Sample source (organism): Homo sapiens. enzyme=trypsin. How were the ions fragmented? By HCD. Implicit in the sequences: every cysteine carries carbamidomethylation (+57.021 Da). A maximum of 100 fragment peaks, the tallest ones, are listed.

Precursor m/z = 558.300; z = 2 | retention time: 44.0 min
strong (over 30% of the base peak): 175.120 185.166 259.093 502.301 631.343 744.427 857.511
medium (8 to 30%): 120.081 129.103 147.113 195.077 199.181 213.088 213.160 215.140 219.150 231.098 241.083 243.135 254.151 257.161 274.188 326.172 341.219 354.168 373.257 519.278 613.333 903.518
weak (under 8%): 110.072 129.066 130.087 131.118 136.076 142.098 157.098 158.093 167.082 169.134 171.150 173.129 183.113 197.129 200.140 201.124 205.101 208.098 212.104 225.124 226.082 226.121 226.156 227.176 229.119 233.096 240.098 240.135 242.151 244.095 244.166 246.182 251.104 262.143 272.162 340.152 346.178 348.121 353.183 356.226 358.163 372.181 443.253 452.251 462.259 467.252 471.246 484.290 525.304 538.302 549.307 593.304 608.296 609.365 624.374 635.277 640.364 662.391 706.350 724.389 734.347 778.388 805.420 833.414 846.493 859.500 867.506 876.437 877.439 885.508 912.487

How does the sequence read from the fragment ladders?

Precursor m/z = 558.300, charge = 2+, neutral mass = 1114.585 Da.

With water plus a proton (19.018) as the starting point, the y ladder from the C-terminus reads:
y1 175.120: +156.102 = R
y2 274.188: +99.068 = V
y3 373.257: +99.069 = V
y4 502.301: +129.044 = E
y5 631.343: +129.042 = E
y6 744.427: +113.084 = L/I
y7 857.511: +113.084 = L/I
Intact peptide (MH+) less the final y ion: 258.08 = possibly E + E

b ladder (N-terminus first), start = proton (1.007):
b2 259.093: +258.086 = possibly E + E
b3 372.181: +113.088 = L/I

What the steps support is {258.086}LLEEVVR; they leave the rest open. Each L may be isoleucine.

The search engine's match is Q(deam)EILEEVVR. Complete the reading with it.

Gap 258.086 -> Q(deam)E (258.085)
The peptide's calculated mass is 1114.587 Da.

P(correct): 0.99
Marked peaks:
m/z 158.093: y1-NH3+
m/z 175.120: y1+
m/z 199.181: int IL-CO
m/z 201.124: int EV-CO
m/z 215.140: int EI-CO
m/z 225.124: int EI-H2O
m/z 227.176: int IL
m/z 229.119: int EV
m/z 231.098: a2+
m/z 241.083: b2-H2O+
m/z 243.135: int EI
m/z 257.161: y2-NH3+
m/z 259.093: b2+
m/z 274.188: y2+
m/z 340.152: int EEV-H2O
m/z 354.168: b3-H2O+
m/z 358.163: int EEV
m/z 372.181: b3+
m/z 373.257: y3+
m/z 467.252: b4-H2O+
m/z 471.246: int LEEV
m/z 484.290: y4-H2O+
m/z 502.301: y4+
m/z 613.333: y5-H2O+
m/z 631.343: y5+
m/z 744.427: y6+
m/z 857.511: y7+